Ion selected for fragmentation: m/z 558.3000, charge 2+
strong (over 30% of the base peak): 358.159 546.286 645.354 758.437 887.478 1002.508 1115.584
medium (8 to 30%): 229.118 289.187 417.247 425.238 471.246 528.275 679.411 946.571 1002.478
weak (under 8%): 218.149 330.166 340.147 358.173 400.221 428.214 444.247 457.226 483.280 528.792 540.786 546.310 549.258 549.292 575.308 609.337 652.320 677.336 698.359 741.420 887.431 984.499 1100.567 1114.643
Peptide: LDELVEQAAK
Match probability: 99%
Mods: none
Monoisotopic mass: 1114.5870 Da
Protein: DNA ligase (ligA, B2UL69)
Location: 606-615
Taxon: Akkermansia muciniphila
Annotated peaks: 218.149 = y_2 | 289.187 = y_3 | 417.247 = y_4 | 546.286 = y_5 | 645.354 = y_6 | 758.437 = y_7 | 887.478 = y_8 | 444.247 = y_8^2 | 1002.508 = y_9 | 229.118 = b_2 | 358.159 = b_3 | 471.246 = b_4 | 400.221 = y_4-17 | 528.275 = y_5-18 | 741.420 = y_7-17 | 984.499 = y_9-18 | 340.147 = b_3-18 | 330.166 = a_3 | 549.292 = p-18^2 | 1115.584 = p | 428.214 = int VEQA | 457.226 = int DELV

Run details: Organism: Akkermansia muciniphila ATCC BAA-835. Conditions of this sample: strain: ATCC BAA-835; treatment: monoculture; medium: BHI base medium; material: cell pellet; time: 24 h. Digest: trypsin. Measurements were performed with timsTOF Pro as the instrument.